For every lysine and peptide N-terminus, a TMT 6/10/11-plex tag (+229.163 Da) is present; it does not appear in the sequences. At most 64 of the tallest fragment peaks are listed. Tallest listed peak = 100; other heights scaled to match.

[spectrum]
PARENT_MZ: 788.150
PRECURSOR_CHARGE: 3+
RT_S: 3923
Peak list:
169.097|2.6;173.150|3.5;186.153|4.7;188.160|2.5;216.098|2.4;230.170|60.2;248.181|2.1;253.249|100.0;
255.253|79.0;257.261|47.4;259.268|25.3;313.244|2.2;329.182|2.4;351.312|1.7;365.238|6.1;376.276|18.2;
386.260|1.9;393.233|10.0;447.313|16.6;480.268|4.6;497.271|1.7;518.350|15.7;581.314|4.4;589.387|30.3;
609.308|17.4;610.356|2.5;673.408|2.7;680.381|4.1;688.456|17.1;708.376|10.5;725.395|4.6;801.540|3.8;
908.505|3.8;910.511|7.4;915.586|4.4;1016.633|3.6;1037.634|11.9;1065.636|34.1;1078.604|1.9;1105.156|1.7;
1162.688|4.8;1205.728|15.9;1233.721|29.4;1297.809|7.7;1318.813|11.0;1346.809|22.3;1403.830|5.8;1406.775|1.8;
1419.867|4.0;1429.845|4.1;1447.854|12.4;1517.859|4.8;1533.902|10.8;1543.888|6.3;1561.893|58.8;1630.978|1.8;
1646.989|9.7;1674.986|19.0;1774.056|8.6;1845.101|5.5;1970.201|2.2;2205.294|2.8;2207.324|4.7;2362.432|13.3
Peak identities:
y1+ +K	376.276
y2+ +A	447.313
y3+ +A	518.350
y4+ +A	589.387
y5+ +V	688.456
y6+ +L	801.540
y7+ +N	915.586
y8+ +T	1016.633
y11+ +PAL	1297.809
y15+	1970.201
b1+ +Y	393.233
b2+ +S	480.268
b3+ +E	609.308
b4+ +V	708.376
b5+ +K	1065.636
b6+ +P	1162.688
b7+ +A	1233.721
b8+ +L	1346.809
b9+ +T	1447.854
b10+ +N	1561.893
b11+ +L	1674.986
b12+ +V	1774.056
b13+ +A	1845.101
b9-H2O+	1429.845
b10-H2O+	1543.888
a1+	365.238
a3+	581.314
a4+	680.381
a5+	1037.634
a7+	1205.728
a8+	1318.813
a9+	1419.867
a10+	1533.902
a11+	1646.989
precursor+	2362.432
int PA	169.097
int TN	216.098
int LTN	329.182
int PALTN	497.271
int PALTNL	610.356
int SEVK	673.408
cleaved tag	230.170
Best candidate: YSEVKPALTNLVAAAK
ID confidence: 99%
Chemical formula: C100[13C]12H187N22[15N]3O29
Calculated mass: 2361.4240 Da
Share of listed intensity explained: 63%
Bond coverage: 15 of 15
Protein match: 5-methyltetrahydropteroyltriglutamate--homocysteine S-methyltransferase (KIW84_032937, A0A068LJH6)
Stretches of unproven order: none

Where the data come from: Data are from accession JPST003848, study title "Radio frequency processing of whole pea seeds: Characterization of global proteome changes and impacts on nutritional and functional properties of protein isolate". Origin (species): Lathyrus oleraceus subsp. oleraceus. The sample was digested using trypsin. Instrument of acquisition: Q Exactive.